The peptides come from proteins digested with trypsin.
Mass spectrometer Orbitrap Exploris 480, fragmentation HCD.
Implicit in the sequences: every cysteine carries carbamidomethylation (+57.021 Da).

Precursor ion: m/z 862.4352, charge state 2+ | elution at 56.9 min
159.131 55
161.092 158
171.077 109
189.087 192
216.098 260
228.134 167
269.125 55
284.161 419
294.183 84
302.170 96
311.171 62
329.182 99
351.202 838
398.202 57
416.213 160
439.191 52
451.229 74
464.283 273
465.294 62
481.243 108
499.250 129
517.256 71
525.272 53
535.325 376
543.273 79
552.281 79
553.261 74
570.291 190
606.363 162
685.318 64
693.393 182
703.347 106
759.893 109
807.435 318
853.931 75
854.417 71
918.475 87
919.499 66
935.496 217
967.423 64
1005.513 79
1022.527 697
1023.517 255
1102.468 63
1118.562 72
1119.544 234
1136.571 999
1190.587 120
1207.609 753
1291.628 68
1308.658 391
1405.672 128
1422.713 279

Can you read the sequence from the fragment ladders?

The precursor ion at m/z 862.4352 carries charge 2+, so its neutral mass is 1722.856 Da.

We read the y series from the C-terminus, starting from water plus a proton (19.018):
y2 294.183: +275.165 = possibly F + K
y3 351.202: +57.019 = G
y4 464.283: +113.081 = L/I
y5 535.325: +71.042 = A
y6 606.363: +71.038 = A
y7 693.393: +87.030 = S
y8 807.435: +114.042 = N
y9 935.496: +128.061 = Q
y10 1022.527: +87.031 = S
y11 1136.571: +114.044 = N
y12 1207.609: +71.038 = A
y13 1308.658: +101.049 = T
y14 1422.713: +114.055 = N
The last y ion falls 301.15 short of MH+, which corresponds to residues left unassigned

The b-ion series, read from the N-terminus, with a start of 1.007 (one proton):
b2 189.087: +188.080 = possibly G + M, or S + T
b3 302.170: +113.083 = L/I
b4 416.213: +114.043 = N
b5 517.256: +101.043 = T

The steps fix [188.080 Da]LNTANSQNSAALG[275.165 Da], where a mass stands for residues that they leave open. L = Leu or Ile.

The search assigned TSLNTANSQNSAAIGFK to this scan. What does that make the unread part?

188.080: TS, 188.080 by calculation
275.165: FK, 275.163 by calculation
Its calculated mass is 1722.854 Da, and the precursor gives 1722.856.

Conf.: 99%
Matched peaks: 161.092 a2 | 171.077 b2-H2O | 189.087 b2 | 216.098 NT internal | 228.134 LN internal | 284.161 b3-H2O | 294.183 y2 | 302.170 b3 | 311.171 LNT-H2O internal | 329.182 LNT internal | 351.202 y3 | 398.202 b4-H2O | 416.213 b4 | 464.283 y4 | 499.250 b5-H2O | 517.256 b5 | 535.325 y5 | 570.291 b6-H2O | 606.363 y6 | 685.318 b7-NH3 | 693.393 y7 | 703.347 y14-NH3++ | 807.435 y8 | 853.931 parent-NH3++ | 918.475 y9-NH3 | 935.496 y9 | 1005.513 y10-NH3 | 1022.527 y10 | 1118.562 y11-H2O | 1119.544 y11-NH3 | 1136.571 y11 | 1190.587 y12-NH3 | 1207.609 y12 | 1291.628 y13-NH3 | 1308.658 y13 | 1405.672 y14-NH3 | 1422.713 y14